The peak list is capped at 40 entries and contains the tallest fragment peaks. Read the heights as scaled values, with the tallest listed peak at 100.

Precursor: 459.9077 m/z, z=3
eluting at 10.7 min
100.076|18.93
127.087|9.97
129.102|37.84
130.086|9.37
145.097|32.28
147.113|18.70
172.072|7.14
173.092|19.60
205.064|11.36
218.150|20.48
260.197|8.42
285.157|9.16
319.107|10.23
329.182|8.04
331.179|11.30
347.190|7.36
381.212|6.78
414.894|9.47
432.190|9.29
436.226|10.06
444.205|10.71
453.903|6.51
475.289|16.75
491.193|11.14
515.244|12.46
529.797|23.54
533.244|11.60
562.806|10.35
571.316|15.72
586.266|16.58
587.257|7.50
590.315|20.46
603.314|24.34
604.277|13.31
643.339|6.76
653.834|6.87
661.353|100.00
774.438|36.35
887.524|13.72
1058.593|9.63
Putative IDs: {"ATM[Oxidation]GNLIADKEAK": 0.99}
Calculated mass: 1376.6970 Da; Precursor error: +3.1 ppm; Explained intensity: 84%; Bond coverage: 11 of 12; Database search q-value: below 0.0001; Protein match: Proteasome subunit beta (psmB, Q6LZD4); Position in protein: 34-46; Taxon: Methanococcus maripaludis; Neutral mass: 1376.701 Da; Order not fixed by the main ion series: G4-N5
Matched peaks:
129.102 y1-H2O
130.086 y1-NH3
145.097 a2
147.113 y1
172.072 internal-GN
173.092 b2
205.064 internal-M[Oxidation]G
218.150 y2
285.157 internal-GNL
319.107 internal-M[Oxidation]GN
329.182 y3-H2O
331.179 y6 2+
347.190 y3
432.190 internal-M[Oxidation]GNL
436.226 y12 3+
453.903 p-H2O 3+
475.289 y4
491.193 b5
529.797 y10 2+
571.316 y11-CH4SO 2+
586.266 b6-H2O
590.315 y5
603.314 y11 2+
604.277 b6
643.339 y6-H2O
653.834 y12 2+
661.353 y6
774.438 y7
887.524 y8
1058.593 y10

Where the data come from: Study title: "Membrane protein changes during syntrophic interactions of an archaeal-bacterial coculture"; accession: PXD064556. Species in the dataset: Nitratidesulfovibrio vulgaris str. Hildenborough and Methanococcus maripaludis S2. Sample conditions: treatment: monoculture; material: whole cells; medium: CCMA medium, anaerobic, 37 °C; time: stationary phase. Cleavage enzyme: trypsin. The fragmentation method was HCD, and the measurements were made on Orbitrap Exploris 480.